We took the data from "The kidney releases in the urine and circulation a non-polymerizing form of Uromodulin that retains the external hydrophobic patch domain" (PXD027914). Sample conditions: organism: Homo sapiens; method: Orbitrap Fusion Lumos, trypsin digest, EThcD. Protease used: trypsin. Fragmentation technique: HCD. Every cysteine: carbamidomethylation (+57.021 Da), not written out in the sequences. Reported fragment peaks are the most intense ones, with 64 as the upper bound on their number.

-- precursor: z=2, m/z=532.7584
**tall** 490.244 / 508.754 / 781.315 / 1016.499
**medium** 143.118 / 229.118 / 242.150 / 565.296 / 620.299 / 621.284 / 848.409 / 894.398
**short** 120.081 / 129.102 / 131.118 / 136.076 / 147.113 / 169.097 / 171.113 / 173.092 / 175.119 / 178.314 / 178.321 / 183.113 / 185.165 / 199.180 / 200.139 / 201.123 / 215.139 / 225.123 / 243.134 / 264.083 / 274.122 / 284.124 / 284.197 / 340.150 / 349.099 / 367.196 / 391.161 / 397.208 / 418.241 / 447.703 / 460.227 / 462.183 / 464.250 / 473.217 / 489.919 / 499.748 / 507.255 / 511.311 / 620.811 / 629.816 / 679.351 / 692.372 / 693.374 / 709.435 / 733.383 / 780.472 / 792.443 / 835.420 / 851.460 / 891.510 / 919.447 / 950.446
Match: GLICMPMSR [confident, 98%]
Theoretical neutral mass: 1063.4977 Da
Matched intensity: 37%
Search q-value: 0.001
Measured neutral mass: 1063.502 Da
Marked peaks:
781.32 y6
490.24 y4
621.28 y5
894.40 y7
143.12 a2
171.11 b2
175.12 y1
284.20 b3
473.22 y4-NH3
391.16 y6++
447.70 y7++
Apparently also in the isolation window: IQVELPADISDKDR, charge 3, m/z 533.62; its peaks: b2 242.15, y3 418.24, y5 620.30, y6 733.38, y7 848.41, y8 919.45, y9 1016.50